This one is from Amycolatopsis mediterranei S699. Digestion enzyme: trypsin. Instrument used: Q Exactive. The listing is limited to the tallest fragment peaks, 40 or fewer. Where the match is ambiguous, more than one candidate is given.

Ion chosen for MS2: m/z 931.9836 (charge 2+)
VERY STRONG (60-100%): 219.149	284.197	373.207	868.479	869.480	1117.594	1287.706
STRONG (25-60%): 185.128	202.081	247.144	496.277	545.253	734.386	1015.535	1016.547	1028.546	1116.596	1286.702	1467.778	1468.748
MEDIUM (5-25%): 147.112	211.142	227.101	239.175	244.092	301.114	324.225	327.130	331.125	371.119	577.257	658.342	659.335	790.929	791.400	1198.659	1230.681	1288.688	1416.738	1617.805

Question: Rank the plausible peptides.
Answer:
  FVSNEGLTFPLLGDPEK (99%)

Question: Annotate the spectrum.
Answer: y1 = 147.112; a2 = 219.149; b2 = 247.144; internal LLG = 284.197; internal NEG = 301.114; internal PLL = 324.225; internal SNE = 331.125; y3 = 373.207; internal PLLGD = 496.277; y5 = 545.253; b5 = 577.257; y6 = 658.342; y8 = 868.479; y9 = 1015.535; y10 = 1116.596; y12 = 1286.702

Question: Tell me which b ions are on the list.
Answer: b2 and b5.

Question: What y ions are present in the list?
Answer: y1, y3, y5, y6, y8, y9, y10 and y12.

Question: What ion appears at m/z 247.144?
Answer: Peak at m/z 247.144, assigned b2: the first 2 residues (FV), charge 1+.

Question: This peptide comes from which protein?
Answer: thioredoxin-dependent peroxiredoxin (RAM_39565, A0A9R0UD11), residues 82 to 98.